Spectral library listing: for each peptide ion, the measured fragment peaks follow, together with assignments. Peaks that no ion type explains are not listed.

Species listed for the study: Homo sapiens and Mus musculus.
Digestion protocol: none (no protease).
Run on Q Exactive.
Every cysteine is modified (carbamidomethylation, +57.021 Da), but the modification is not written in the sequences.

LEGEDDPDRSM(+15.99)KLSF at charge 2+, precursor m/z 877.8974
102.056 3 imm. E
120.081 2 imm. F
166.086 1 y1
215.139 9 a2
243.133 8 b2
253.117 3 y2
300.155 2 b3
401.200 1 a4
417.124 3 internal GEDD
429.199 1 b4
494.298 2 y4
544.227 2 b5
548.773 1 y9(2+)
641.239 1 b6-H2O
659.246 6 b6
731.348 4 internal PDRSM(+15.99)K
786.348 2 b14-H2O(2+)
871.326 1 b8
884.455 2 y7
1027.437 1 b9
1032.552 9 y9-CH4SO
1096.546 8 y9
1114.475 1 b10
1197.516 1 b11-CH4SO
1211.566 2 y10
1261.503 2 b11
1325.588 7 b12-CH4SO
1389.582 5 b12
1438.674 14 b13-CH4SO
1448.668 3 y13-CH4SO
1484.667 12 b13-H2O
1502.675 17 b13
1512.672 6 y13
1525.712 7 b14-CH4SO
1589.712 13 b14
1754.797 100 precursor
Posterior probability: 0.99

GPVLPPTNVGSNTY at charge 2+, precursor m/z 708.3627
127.086 8 a2
136.075 100 imm. Y
155.080 31 b2
169.133 12 internal PV-CO
197.128 4 internal PV
216.096 2 internal TN
226.153 22 a3
236.137 7 b3-H2O
254.148 78 b3
296.159 4 internal PPT
339.237 38 a4
367.232 29 b4
410.200 7 internal PPTN
436.287 4 a5
464.283 3 b5
509.269 19 internal PPTNV
566.285 4 internal PPTNVG
776.423 4 b8
875.482 12 b9
934.426 3 y9-H2O
1031.473 11 y10-H2O
1032.454 10 y10-NH3
1049.485 60 y10
1217.613 11 b13-NH3
1218.601 7 b13-NH3 13C
Posterior probability: 0.99

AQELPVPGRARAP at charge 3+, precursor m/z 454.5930
102.055 1 imm. E
155.082 1 internal PG
169.134 8 internal PV-CO
183.077 13 b2-NH3
187.107 2 y2
197.129 4 internal PV
200.103 16 b2
215.139 3 internal EL-CO
243.134 1 internal EL
312.118 3 b3-NH3
329.145 7 b3
452.262 2 y9-NH3(2+)
508.801 1 y10-NH3(2+)
573.329 2 y11-NH3(2+)
610.341 1 y6-NH3
645.865 2 y12(2+)
707.396 21 y7-NH3
724.419 16 y7
823.490 4 y8
903.516 1 y9-NH3
920.537 95 y9
1033.626 44 y10
1144.648 10 y11-H2O
1162.668 100 y11
1272.709 8 y12-H2O
1273.700 33 y12-NH3
Posterior probability: 0.99

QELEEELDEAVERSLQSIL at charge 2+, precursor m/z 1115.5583
101.070 18 a1
102.055 13 imm. E
173.128 14 internal SL-CO
198.087 8 internal QS-H2O
201.122 21 internal SL
216.097 10 internal QS
240.097 23 b2-H2O
241.081 20 b2-NH3
242.149 8 internal LQ
243.133 31 internal EL
258.108 61 b2
259.091 26 internal EE
311.169 12 internal SLQ-H2O
329.180 10 internal SLQ
353.180 12 b3-H2O
354.164 43 b3-NH3
370.124 10 internal EEE-H2O
371.192 37 b3
372.175 22 internal ELE
388.133 12 internal EEE
442.266 9 y4-H2O
482.224 21 b4-H2O
483.208 30 b4-NH3
500.228 16 b4
501.221 13 internal ELEE
611.265 14 b5-H2O
612.251 25 b5-NH3
614.318 8 y11-NH3(2+)
629.276 10 b5
740.306 11 b6-H2O
741.290 26 b6-NH3
758.316 13 b6
816.495 22 y7
854.377 10 b7-NH3
945.530 51 y8
949.952 7 b16(2+)
968.406 11 b8-H2O
969.409 11 b8-NH3
986.424 14 b8
993.476 9 b17(2+)
1041.003 13 b18-H2O(2+)
1044.602 32 y9
1045.592 13 y9 13C
1098.465 7 b9-NH3
1244.682 39 y11
1245.669 17 y11 13C
1342.683 9 y12-NH3
1359.708 93 y12
1472.785 45 y13
1583.825 8 y14-H2O
1584.784 8 y14-NH3
1601.836 30 y14
1730.867 25 y15
1752.826 16 b15-H2O
1753.786 12 b15-NH3
1754.768 10 b15-NH3 13C
1880.867 26 b16-H2O
1967.914 100 b17-H2O
1972.999 13 y17
Posterior probability: 0.99

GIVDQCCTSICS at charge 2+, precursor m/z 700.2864
101.070 3 imm. Q
106.050 6 y1
133.043 60 imm. C(cam)
143.117 20 a2
171.112 22 b2
248.069 24 y2-H2O
266.079 100 y2
270.180 10 b3
343.160 5 internal VDQ
361.152 3 y3-H2O
379.171 35 y3
385.209 4 b4
404.119 5 internal DQC
422.115 5 internal CCT
448.186 2 y4-H2O
503.192 3 internal VDQC
513.269 2 b5
673.293 4 b6
833.316 4 b7
1003.383 14 b9-H2O
1021.403 9 b9
1116.468 4 b10-H2O
Posterior probability: 0.99